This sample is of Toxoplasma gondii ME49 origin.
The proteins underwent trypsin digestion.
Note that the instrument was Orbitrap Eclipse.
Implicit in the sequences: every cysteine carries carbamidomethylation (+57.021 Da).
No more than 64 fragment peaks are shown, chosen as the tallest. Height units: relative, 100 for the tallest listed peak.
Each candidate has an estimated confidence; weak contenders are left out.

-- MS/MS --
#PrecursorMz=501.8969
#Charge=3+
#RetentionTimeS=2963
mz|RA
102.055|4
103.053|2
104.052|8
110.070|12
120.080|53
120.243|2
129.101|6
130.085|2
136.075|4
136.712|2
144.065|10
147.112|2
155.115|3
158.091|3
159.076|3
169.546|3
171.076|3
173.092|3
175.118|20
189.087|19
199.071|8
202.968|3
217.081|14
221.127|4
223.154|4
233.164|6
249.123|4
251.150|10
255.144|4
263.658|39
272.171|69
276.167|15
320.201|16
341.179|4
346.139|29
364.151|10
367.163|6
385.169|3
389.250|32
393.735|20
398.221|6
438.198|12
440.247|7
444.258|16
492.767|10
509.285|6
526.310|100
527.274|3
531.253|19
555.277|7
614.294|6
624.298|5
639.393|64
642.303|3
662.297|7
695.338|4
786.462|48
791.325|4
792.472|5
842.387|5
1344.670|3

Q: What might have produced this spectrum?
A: DPATAVSAEMGSDPR
Conf.: 99%
Next best: nothing close

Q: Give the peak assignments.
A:
175.118	y1
272.171	y2
531.253	y5
662.297	y6
791.325	y7
385.169	b4
555.277	b6
642.303	b7
842.387	b9
158.091	y1-NH3
255.144	y2-NH3
367.163	b4-H2O
438.198	b5-H2O
624.298	b7-H2O
695.338	b8-H2O
341.179	int PATA
440.247	int PATAV
102.055	imm E
104.052	imm M
Probable co-eluting peptide: DTFLHLTR, 2+, precursor 501.77. Ions: b2 217.081, y2 276.167, b3 364.151, y3 389.250, y4 526.310, b5 614.294, y5 639.393, y6 786.462